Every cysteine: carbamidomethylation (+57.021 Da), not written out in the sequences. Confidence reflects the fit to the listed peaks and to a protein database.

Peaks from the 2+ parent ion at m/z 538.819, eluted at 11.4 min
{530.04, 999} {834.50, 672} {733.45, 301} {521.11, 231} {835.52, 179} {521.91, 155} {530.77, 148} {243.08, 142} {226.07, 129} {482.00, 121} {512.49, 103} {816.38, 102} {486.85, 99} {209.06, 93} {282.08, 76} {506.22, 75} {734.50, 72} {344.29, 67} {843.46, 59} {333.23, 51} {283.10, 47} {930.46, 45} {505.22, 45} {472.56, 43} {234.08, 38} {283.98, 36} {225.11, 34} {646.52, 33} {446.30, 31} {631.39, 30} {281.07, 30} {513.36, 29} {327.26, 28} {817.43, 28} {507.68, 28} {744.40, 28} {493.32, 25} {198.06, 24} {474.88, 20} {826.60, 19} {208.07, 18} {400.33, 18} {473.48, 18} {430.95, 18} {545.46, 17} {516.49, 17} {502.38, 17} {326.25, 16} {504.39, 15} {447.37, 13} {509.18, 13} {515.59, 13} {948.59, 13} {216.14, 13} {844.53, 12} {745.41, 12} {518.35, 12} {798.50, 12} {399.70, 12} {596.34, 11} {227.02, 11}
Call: NKTSTVIVSK
Match probability: 99%
Alternatives: -
Calculated mass: 1075.6237 Da | Matched intensity: 69% | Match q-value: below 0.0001 | From protein: Xanthine phosphoribosyltransferase (xpt, A6QE68) | Residues: 102-111 | Residues the ladder does not order: T5-V6
Assigned peaks: 225.11 b(2)-H2O, 226.07 b(2)-NH3, 234.08 y(2), 243.08 b(2), 327.26 b(3)-NH3, 333.23 y(3), 344.29 b(3), 446.30 y(4), 482.00 y(9)++, 530.04 p-H2O++, 530.77 p-NH3++, 631.39 b(6), 646.52 y(6), 733.45 y(7), 734.50 y(7) 13C, 744.40 b(7), 745.41 b(7) 13C, 816.38 y(8)-H2O, 834.50 y(8), 835.52 y(8) 13C, 843.46 b(8), 844.53 b(8) 13C, 930.46 b(9)

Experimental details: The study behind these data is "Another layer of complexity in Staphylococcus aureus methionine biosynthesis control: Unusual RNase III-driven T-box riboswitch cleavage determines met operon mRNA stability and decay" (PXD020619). Organism(s): Staphylococcus aureus subsp. aureus str. Newman. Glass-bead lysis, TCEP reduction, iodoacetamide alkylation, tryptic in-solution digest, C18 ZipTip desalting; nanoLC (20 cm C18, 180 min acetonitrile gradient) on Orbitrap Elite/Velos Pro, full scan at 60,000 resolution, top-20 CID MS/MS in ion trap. Recorded for this sample: strain: Newman; material: cells; medium: chemically defined medium without methionine; treatment: methionine addition after methionine deprivation; dose: 10 mM methionine; time: 240 min after methionine addition; method: Orbitrap Elite, label-free. Protease used: trypsin. MS2 fragmentation method: CID. Fragment tolerance: 0.5 m/z.